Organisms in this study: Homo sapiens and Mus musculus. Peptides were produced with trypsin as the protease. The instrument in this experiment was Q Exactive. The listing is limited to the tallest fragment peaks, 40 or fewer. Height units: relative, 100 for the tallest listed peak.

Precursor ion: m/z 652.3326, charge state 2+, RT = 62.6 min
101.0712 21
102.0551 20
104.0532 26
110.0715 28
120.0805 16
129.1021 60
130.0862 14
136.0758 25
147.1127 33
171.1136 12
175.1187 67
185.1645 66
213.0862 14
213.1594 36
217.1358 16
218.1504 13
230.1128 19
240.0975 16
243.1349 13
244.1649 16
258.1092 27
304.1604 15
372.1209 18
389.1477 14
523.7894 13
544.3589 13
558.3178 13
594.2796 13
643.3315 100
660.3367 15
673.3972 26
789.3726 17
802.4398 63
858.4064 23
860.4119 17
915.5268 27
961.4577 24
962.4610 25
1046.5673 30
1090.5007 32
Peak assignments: 175.1187 = y1, 544.3589 = y4, 673.3972 = y5, 802.4398 = y6, 915.5268 = y7, 1046.5673 = y8, 523.7894 = y8^2, 258.1092 = b2, 389.1477 = b3, 240.0975 = b2-H2O, 372.1209 = b3-NH3, 101.0712 = a1, 230.1128 = a2, 643.3315 = precursor-H2O^2, 243.1349 = IE internal, 102.0551 = immonium E, 104.0532 = immonium M
Leading candidate: QEMIEELQKR
Conf.: 0.90
Mods: none
Formula: C54H94N16O19S
Monoisotopic mass: 1302.6602 Da
Matched intensity: 49%
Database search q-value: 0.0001
Precursor neutral mass: 1302.651 Da
Residues whose order the peaks leave open: Q1-E2, L7-K9